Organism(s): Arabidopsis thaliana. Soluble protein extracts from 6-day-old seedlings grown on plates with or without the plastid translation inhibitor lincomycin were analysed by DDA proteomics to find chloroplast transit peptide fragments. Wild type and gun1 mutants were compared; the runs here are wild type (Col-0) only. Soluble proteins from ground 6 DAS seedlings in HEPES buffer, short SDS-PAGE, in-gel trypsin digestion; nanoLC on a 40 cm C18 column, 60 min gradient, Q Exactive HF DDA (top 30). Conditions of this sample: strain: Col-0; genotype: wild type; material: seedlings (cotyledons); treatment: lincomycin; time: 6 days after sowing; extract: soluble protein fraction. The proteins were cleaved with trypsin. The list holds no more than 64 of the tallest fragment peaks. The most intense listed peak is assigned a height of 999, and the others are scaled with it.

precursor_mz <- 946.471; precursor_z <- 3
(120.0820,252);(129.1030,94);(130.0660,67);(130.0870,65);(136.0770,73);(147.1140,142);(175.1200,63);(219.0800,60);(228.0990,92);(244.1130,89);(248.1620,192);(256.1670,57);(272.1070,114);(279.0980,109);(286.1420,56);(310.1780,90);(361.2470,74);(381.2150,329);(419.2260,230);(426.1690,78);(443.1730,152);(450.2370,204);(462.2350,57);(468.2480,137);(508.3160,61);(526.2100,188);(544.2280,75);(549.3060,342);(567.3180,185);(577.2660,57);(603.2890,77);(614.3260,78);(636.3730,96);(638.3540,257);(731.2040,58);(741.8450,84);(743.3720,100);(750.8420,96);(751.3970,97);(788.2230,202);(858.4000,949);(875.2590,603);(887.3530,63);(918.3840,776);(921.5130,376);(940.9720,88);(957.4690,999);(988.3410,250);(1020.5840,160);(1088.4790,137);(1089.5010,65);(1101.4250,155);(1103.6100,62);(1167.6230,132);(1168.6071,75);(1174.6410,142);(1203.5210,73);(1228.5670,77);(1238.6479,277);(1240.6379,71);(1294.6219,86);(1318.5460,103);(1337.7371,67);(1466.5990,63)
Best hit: RQETVEDVPC[Propionamide]GNTVAM[Oxidation]VGLDQFITK, probability 0.70
Fragment assignments:
120.0820	immonium F
129.1030	y1-H2O
130.0870	y1-NH3
147.1140	y1
219.0800	int(AM[Oxidation])
244.1130	int(PC[Propionamide]-CO)
248.1620	y2
272.1070	int(PC[Propionamide])
286.1420	int(GLD)
310.1780	y5-NH3^2
361.2470	y3
443.1730	int(PC[Propionamide]GN)
508.3160	y4
614.3260	b5
636.3730	y5
741.8450	b13-H2O^2
743.3720	b6
750.8420	b13^2
751.3970	y6
858.4000	b7
921.5130	y8
940.9720	y17^2
957.4690	b8
1020.5840	y9
1103.6100	y10-CH4SO
1167.6230	y10
1228.5670	b10
1238.6479	y11
1337.7371	y12